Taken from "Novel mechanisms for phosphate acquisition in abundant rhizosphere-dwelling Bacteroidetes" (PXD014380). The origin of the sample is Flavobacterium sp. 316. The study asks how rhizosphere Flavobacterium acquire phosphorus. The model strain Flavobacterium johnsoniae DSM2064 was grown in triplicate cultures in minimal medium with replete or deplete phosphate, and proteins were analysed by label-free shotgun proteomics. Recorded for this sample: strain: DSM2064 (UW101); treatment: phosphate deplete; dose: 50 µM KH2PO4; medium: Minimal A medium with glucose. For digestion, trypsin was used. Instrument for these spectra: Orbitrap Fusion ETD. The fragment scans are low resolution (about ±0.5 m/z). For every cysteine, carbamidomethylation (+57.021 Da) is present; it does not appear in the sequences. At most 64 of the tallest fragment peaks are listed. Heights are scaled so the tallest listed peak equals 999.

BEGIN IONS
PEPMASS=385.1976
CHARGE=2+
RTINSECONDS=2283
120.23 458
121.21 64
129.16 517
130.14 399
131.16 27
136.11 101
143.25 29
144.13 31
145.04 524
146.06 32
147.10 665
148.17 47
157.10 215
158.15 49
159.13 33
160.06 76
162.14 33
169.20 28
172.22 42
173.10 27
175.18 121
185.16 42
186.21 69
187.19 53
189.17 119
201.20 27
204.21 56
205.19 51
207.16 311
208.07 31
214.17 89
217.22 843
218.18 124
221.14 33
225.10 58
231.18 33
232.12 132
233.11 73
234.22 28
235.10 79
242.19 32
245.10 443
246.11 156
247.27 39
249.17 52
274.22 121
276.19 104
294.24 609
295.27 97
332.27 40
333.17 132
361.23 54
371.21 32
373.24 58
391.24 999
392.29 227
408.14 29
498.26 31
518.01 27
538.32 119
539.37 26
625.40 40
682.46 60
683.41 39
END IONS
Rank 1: SGSFPFK - 0.99
Elemental formula: C37H52N8O10; Calculated monoisotopic mass: 768.3806 Da; Intensity explained: 51%; Bonds covered: 6 of 6; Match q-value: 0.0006; Residues the ladder does not order: none
Fragment assignments: immonium F at 120.23, y1-18 at 129.16, b2 at 145.04, y1 at 147.10, a3 at 204.21, b3-18 at 214.17, b3 at 232.12, y2-18 at 276.19, y2 at 294.24, b4-18 at 361.23, y3-18 at 373.24, y3 at 391.24, y3 isotope at 392.29, y4 at 538.32, y4 isotope at 539.37, y5 at 625.40, y6 at 682.46